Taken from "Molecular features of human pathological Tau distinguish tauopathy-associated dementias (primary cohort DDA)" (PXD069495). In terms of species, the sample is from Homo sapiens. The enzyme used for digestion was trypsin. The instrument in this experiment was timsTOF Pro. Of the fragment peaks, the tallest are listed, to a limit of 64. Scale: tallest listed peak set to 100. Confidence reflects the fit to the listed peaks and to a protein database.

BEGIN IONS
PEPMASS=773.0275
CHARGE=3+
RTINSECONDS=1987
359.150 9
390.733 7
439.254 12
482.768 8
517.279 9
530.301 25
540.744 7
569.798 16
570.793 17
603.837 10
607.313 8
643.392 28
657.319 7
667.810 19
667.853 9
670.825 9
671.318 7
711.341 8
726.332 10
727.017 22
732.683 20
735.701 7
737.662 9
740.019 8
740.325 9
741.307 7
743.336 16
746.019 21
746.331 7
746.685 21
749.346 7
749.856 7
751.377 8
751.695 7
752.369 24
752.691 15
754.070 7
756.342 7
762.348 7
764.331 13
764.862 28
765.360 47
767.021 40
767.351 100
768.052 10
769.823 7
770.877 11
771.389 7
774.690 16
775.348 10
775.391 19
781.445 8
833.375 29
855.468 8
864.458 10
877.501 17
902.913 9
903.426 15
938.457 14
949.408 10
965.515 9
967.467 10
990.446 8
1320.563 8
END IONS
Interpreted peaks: 530.301: y5+ | 643.392: y6+ +I | 390.733: y7++ +H | 877.501: y8+ +P | 439.254: y8++ | 482.768: y9++ +S | 569.798: y10++ +C[Propionamide] | 670.825: y12++ +SD | 770.877: y14++ +TV | 711.341: y13-H2O++ | 751.695: p-CH4SO+++ | 767.021: p-H2O+++ | 767.351: p-NH3+++
Assignment: QM[Oxidation]EKDETVSDC[Propionamide]SPHIANIGR
How sure: 90%
Modified residues: oxidation on M2 and propionamide on C11
Molecular formula: C93H153N29O36S2
Precursor mass error: +5.7 ppm
Protein: F-actin-capping protein subunit beta (CAPZB, P47756)
Protein's organism: Homo sapiens
Neutral mass: 2316.061 Da
Residues the ladder does not order: Q1-E6, T7-V8, S9-D10, A16-R20